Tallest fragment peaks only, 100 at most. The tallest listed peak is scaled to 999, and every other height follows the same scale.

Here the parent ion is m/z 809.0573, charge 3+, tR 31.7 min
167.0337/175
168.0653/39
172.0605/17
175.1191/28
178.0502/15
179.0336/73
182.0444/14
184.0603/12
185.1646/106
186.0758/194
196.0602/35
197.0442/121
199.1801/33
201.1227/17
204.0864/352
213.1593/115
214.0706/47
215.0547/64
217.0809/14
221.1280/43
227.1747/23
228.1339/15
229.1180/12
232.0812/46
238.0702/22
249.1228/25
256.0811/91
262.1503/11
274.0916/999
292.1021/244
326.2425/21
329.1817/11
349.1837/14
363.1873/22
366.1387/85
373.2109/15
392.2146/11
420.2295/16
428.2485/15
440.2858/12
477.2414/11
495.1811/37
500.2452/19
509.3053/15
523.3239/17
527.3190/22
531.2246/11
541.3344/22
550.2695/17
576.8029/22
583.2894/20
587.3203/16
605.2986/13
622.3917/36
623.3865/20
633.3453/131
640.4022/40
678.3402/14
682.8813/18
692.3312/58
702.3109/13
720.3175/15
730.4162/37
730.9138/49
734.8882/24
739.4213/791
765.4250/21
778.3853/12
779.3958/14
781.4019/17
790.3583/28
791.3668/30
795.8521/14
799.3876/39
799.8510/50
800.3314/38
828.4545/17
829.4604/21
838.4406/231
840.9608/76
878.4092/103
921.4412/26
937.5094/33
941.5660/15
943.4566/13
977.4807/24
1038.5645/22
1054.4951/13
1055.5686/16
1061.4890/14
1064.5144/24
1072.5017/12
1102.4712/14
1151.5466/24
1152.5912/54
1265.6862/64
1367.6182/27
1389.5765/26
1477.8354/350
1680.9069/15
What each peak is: 363.19 [y3 +SEK]; 500.25 [y4 +H]; 838.44 [y7 +PQL]; 937.51 [y8 +V]; 1038.56 [y9 +T]; 1152.59 [y10 +N]; 576.80 [y10^2]; 1265.69 [y11 +I]; 633.35 [y11^2]; 682.88 [y12^2 +V]; 213.16 [b2 +IV]; 326.24 [b3 +I]; 440.29 [b4 +N]; 541.33 [b5 +T]; 640.40 [b6 +V]; 523.32 [b5-H2O]; 622.39 [b6-H2O]; 185.16 [a2]; 168.07 [oxonium HexNAc-2H2O]; 186.08 [oxonium HexNAc-H2O]; 204.09 [oxonium HexNAc]; 274.09 [oxonium NeuAc-H2O]; 292.10 [oxonium NeuAc]; 366.14 [oxonium HexHexNAc]; 739.42 [Y0^2]; 840.96 [Y1^2]; 1477.84 [Y0]; 1680.91 [Y1]; 201.12 [int(TV)]; 217.08 [int(SE)]; 228.13 [int(IN)]; 329.18 [int(INT)]; 428.25 [int(VINT)]; 692.33 [int(PQLHSE)]
What it could be:
- IVINTVPQLHSEK, carrying O-linked sugar of composition HexNAc1Hex1NeuAc2 (+947.323 Da) at an undetermined site, probability 90%

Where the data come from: The sample was prepared from Homo sapiens. The proteins had been digested by trypsin. The instrument was Q Exactive, and the fragmentation method was HCD.